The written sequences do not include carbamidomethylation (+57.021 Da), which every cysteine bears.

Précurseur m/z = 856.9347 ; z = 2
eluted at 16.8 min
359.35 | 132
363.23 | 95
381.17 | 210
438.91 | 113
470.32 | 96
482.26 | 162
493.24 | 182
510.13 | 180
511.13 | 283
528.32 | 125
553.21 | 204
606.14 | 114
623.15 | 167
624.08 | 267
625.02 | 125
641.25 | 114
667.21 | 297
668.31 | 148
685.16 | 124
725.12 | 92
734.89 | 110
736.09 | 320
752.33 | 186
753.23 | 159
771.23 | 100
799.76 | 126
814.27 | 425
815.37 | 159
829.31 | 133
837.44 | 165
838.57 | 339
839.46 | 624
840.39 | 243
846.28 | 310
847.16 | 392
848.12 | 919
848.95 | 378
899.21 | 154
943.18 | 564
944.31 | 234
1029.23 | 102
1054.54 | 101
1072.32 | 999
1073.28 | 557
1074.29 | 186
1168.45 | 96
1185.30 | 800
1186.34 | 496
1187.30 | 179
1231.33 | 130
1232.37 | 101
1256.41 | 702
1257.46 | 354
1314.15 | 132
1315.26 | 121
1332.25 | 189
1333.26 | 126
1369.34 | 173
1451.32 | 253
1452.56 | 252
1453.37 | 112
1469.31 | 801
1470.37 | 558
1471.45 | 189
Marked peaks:
y3: 381.17
y4: 482.26
y5: 553.21
y6: 667.21
y7: 814.27
y8: 943.18
y9: 1072.32
y10: 1185.30
y11: 1256.41
y12: 1369.34
y12²⁺: 685.16
y13²⁺: 736.09
y14²⁺: 771.23
y15²⁺: 799.76
b7: 641.25
b9: 899.21
b12: 1231.33
b13: 1332.25
b14: 1469.31
y10-NH3: 1168.45
b5-H2O: 438.91
b6-H2O: 510.13
b6-NH3: 511.13
b7-H2O: 623.15
b7-NH3: 624.08
b8-H2O: 752.33
b10-NH3: 1029.23
p-H2O²⁺: 848.12
b7-NH3 iso1: 625.02
y6 iso1: 668.31
y7 iso1: 815.37
y8 iso1: 944.31
y9 iso1: 1073.28
y10 iso1: 1186.34
b12 iso1: 1232.37
y11 iso1: 1257.46
b13 iso1: 1333.26
Possible sequences:
1. NGATLAIEEFNATHPK (99%)
Molecular formula: C75H117N21O25; Precursor mass error: +1.1 ppm; Cleavages seen: 14 of 15; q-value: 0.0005; Precursor neutral mass: 1711.855 Da; Stretches of unproven order: P15-K16

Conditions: The proteins underwent trypsin digestion. Instrument for these spectra: LTQ Orbitrap. Low-resolution MS/MS; allow 0.5 m/z on fragment masses.